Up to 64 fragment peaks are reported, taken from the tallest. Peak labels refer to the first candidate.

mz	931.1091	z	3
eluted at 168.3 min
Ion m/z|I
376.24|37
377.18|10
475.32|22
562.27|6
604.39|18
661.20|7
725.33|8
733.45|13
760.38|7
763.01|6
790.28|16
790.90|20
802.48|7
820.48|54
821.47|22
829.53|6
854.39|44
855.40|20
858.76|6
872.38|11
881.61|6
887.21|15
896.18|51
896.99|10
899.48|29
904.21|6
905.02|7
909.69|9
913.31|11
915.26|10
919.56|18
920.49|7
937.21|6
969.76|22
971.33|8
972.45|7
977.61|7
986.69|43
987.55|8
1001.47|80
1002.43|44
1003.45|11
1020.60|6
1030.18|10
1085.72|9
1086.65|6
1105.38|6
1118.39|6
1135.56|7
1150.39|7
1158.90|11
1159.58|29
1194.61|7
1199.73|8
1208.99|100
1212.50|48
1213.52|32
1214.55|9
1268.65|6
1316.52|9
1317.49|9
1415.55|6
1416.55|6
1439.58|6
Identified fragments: [(376.24, "y1"), (475.32, "y2"), (604.39, "y3"), (733.45, "y4"), (820.48, "y5"), (919.56, "y6"), (1135.56, "y8"), (790.28, "y11++"), (896.18, "y13++"), (969.76, "y14++"), (562.27, "b3"), (725.33, "b4"), (854.39, "b5"), (1001.47, "b6"), (1212.50, "b8"), (872.38, "b12++"), (937.21, "b13++"), (986.69, "b14++"), (1030.18, "b15++"), (1158.90, "b17++"), (1208.99, "b18++"), (802.48, "y5-H2O"), (1194.61, "b8-H2O"), (977.61, "b14-H2O++"), (1085.72, "b16-H2O++"), (821.47, "y5 iso1"), (855.40, "b5 iso1"), (920.49, "y6 iso1"), (1002.43, "b6 iso1"), (1213.52, "b8 iso1")]
Proposed sequence: [TMT6plex]-M[Oxidation]GQYEFPNPEW[Dioxidation]SEVSEEVK[TMT6plex] (0.80)
Observed mass: 2790.305 Da

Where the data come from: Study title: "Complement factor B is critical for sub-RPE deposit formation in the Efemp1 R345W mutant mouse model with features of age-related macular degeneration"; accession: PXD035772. Sampled organism(s): Mus musculus. Enzymatic digestion was performed using trypsin. Instrument: Orbitrap Fusion Lumos, CID. Fragment masses are of low resolution, good to about 0.5 m/z.